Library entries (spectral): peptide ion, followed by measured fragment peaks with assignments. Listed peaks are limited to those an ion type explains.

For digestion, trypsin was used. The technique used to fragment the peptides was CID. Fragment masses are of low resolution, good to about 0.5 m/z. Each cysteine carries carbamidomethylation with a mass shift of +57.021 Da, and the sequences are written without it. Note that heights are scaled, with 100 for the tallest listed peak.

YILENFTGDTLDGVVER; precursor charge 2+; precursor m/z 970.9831
403.18 62 y_3
559.28 71 y_5
674.20 59 y_6
763.29 32 b_6-NH3
787.49 35 y_7
832.99 82 y_15 2+
888.36 57 y_8
1003.30 40 y_9
1060.33 99 y_10
1061.40 46 y_10 13C
1161.45 100 y_11
1162.46 61 y_11 13C
1422.43 55 y_13
1423.54 37 y_13 13C
1538.57 35 b_14
1539.57 26 b_14 13C
Certainty: confident